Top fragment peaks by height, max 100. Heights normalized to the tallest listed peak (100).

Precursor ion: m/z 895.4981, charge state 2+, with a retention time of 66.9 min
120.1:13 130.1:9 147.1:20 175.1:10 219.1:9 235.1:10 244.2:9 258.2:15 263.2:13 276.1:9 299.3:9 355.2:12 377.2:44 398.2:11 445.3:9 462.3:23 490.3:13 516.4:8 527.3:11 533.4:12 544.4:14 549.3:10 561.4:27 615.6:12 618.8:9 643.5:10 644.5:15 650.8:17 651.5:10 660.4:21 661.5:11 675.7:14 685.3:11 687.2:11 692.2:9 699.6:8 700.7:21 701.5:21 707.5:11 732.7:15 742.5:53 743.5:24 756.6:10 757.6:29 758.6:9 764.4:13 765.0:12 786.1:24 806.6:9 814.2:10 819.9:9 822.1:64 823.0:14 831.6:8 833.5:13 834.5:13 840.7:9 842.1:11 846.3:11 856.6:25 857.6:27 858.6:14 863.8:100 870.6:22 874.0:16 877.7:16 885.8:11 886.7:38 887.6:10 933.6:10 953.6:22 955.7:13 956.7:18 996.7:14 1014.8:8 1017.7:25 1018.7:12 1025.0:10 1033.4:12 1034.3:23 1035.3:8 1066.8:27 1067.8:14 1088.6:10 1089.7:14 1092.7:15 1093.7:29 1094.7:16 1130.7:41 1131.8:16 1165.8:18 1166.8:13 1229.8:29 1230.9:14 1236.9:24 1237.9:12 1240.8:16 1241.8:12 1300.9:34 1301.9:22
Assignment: VYNIAVIM[Oxidation]KPEEVLR (high, 99%)
Mods: oxidation on M8
Formula: C81H136N20O23S
Cleavages seen: 11 of 14
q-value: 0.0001
Organism: Toxoplasma gondii
Observed mass: 1788.982 Da
Order not fixed by the main ion series: P10-E11, E12-L14
Ions assigned:
y6: 742.5
b3: 377.2
y9: 1130.7
prec-18^2: 886.7
y11: 1300.9
y10: 1229.8
b5: 561.4
y8: 1017.7
y6+i: 743.5
a4: 462.3
y11+i: 1301.9
y7: 870.6
b6: 660.4
y9+i: 1131.8
y10+i: 1230.9
b5-17: 544.4
b2: 263.2
b4: 490.3
a5: 533.4
y10^2: 615.6
y8+i: 1018.7
b6+i: 661.5
y14^2: 846.3
b6-17: 643.5
y1: 175.1
y4: 516.4

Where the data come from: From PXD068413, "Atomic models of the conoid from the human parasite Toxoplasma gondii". The origin of the sample is Toxoplasma gondii. Proteins were subjected to digestion with trypsin. Recorded on Orbitrap Eclipse. MS2 resolution: low (0.5 m/z tolerance).